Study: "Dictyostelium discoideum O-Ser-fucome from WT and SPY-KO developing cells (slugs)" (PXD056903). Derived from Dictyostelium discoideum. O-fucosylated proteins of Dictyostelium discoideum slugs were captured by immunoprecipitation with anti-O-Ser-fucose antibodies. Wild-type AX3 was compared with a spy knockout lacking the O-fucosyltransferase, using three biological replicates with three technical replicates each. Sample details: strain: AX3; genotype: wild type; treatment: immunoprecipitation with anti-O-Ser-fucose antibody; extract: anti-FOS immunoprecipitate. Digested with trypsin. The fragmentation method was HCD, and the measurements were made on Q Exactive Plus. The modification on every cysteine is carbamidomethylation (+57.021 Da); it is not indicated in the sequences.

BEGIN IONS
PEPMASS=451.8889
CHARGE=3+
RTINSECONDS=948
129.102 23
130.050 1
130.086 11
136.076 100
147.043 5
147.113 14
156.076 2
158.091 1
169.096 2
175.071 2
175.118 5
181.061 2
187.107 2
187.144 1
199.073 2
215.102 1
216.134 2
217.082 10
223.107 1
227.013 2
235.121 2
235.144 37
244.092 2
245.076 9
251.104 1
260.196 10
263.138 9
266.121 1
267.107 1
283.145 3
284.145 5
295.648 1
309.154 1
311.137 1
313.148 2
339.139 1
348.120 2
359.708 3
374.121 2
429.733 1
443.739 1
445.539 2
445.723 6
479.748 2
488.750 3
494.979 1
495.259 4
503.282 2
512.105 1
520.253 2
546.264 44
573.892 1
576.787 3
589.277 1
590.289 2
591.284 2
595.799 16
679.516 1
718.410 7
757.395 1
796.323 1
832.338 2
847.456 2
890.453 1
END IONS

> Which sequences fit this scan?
{"YVDEESKNEIK": "firm"}

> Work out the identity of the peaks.
y1-H2O: 129.102
y1-NH3: 130.086
Imm-Y: 136.076
y1: 147.113
int(VD-CO): 187.107
int(ES-H2O): 199.073
int(VD): 215.102
int(SK): 216.134
int(ES): 217.082
a2: 235.144
int(NE): 244.092
int(DE): 245.076
y2: 260.196
b2: 263.138
y6++: 359.708
int(DEE): 374.121
y8-H2O++: 479.748
y8++: 488.750
y4: 503.282
y9++: 546.264
y10++: 595.799
y6: 718.410
y7: 847.456

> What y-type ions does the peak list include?
y1, y2, y4, y6, y7, y8, y9 and y10.

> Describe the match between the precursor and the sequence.
The mass error is -0.8 ppm, as the calculated m/z is 451.8893.

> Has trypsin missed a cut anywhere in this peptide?
Uncut after K7; total 1.